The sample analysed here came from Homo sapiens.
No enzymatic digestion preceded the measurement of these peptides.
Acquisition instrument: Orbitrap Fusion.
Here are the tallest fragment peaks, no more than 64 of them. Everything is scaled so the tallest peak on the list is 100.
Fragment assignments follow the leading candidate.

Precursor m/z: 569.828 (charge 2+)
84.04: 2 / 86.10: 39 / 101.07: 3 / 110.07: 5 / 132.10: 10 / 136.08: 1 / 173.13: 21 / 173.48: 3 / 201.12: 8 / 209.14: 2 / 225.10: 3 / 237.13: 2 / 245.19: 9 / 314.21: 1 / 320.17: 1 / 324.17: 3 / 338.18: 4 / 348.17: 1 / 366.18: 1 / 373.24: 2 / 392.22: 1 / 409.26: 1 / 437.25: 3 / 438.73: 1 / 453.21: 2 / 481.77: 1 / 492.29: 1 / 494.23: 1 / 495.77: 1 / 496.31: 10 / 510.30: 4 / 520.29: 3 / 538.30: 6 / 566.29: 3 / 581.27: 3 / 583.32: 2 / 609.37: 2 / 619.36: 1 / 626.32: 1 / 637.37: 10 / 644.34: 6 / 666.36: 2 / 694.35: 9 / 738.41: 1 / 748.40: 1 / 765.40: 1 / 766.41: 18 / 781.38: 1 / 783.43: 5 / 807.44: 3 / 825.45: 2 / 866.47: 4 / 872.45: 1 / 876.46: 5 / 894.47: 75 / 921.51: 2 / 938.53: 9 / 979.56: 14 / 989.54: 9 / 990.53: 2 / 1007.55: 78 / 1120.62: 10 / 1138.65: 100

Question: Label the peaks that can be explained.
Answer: [(132.10, "y1 +L"), (245.19, "y2 +L"), (373.24, "y3 +Q"), (738.41, "y6 +HVE"), (825.45, "y7 +S"), (938.53, "y8 +L"), (201.12, "b2 +SL"), (314.21, "b3 +L"), (538.30, "b5 +SH"), (637.37, "b6 +V"), (766.41, "b7 +E"), (894.47, "b8 +Q"), (1007.55, "b9 +L"), (807.44, "y7-18"), (921.51, "y8-17"), (520.29, "b5-18"), (619.36, "b6-18"), (748.40, "b7-18"), (876.46, "b8-18"), (438.73, "b8-18^2"), (989.54, "b9-18"), (990.53, "b9-17"), (495.77, "b9-17^2"), (173.13, "a2"), (510.30, "a5"), (609.37, "a6"), (866.47, "a8"), (979.56, "a9"), (1138.65, "precursor"), (209.14, "HV-28 internal"), (225.10, "SH internal"), (237.13, "HV internal"), (320.17, "LSH-18 internal"), (324.17, "SHV internal"), (338.18, "LSH internal"), (348.17, "HVE-18 internal"), (366.18, "HVE internal"), (437.25, "LSHV internal"), (453.21, "SHVE internal"), (494.23, "HVEQ internal"), (84.04, "immonium E-18"), (86.10, "immonium L/I"), (101.07, "immonium Q"), (110.07, "immonium H")]

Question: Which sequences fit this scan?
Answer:
- SLLSHVEQLL	99%